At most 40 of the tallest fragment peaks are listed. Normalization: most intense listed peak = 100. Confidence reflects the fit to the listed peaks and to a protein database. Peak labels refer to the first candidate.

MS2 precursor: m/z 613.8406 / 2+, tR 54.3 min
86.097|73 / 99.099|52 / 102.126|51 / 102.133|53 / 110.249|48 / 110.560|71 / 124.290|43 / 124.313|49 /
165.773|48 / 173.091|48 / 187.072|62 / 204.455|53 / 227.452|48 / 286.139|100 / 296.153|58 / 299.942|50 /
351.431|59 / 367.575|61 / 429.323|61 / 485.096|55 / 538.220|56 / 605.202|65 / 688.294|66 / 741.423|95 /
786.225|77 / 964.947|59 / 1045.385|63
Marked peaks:
86.097 → imm. L/I
187.072 → b2
286.139 → b3
741.423 → y7
Candidates, best first: {"ADVVTPNGLNVK": 0.90}
Mods: none; Theoretical neutral mass: 1225.6667 Da; Precursor mass error: -0.0 ppm; Backbone bonds with an ion: 3 of 11; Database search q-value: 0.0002; Protein match: Glycogen [starch] synthase (GYS2, A0A671V625); Location: 275-286; Species: Sparus aurata

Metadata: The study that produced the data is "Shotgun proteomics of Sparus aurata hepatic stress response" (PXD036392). The sample under study is from Sparus aurata. Protein cleavage by trypsin. Recorded on Q Exactive.